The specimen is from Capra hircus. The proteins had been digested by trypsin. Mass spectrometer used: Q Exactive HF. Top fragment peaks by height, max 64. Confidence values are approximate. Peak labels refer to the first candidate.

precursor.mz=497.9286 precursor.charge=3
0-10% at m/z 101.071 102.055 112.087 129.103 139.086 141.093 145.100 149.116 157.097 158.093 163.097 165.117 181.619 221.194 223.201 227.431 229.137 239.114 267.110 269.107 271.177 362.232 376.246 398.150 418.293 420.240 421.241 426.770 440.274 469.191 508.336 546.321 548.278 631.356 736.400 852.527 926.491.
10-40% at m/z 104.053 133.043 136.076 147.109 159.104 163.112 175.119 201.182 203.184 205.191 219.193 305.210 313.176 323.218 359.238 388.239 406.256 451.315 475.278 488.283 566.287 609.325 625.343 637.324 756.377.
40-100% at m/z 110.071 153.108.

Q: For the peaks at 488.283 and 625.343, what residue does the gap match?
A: The difference is 137.060, which corresponds to histidine (H), residue mass 137.059.

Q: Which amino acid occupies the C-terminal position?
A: Arginine (R)

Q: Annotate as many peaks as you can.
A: 175.119 = y1, 359.238 = y3, 488.283 = y4, 625.343 = y5, 313.176 = y5(2+), 756.377 = y6, 926.491 = y8, 406.256 = b1, 566.287 = b2, 637.324 = b3, 736.400 = b4, 158.093 = y1-NH3, 271.177 = y2-NH3, 548.278 = b2-H2O, 609.325 = a3, 239.114 = int HE-CO, 267.110 = int HE, 269.107 = int MH, 398.150 = int MHE, 102.055 = E immonium, 104.053 = M immonium, 110.071 = H immonium, 112.087 = R-NH3 immonium, 133.043 = C(cam) immonium

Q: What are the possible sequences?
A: [iTRAQ8plex]-TC[Carbamidomethyl]AVMHEALR - 99%

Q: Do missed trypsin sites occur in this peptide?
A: Count: 0.

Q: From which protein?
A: Ig-like domain-containing protein (A0A8C2PE32), residues 196 to 205 (shared; other genes: 5).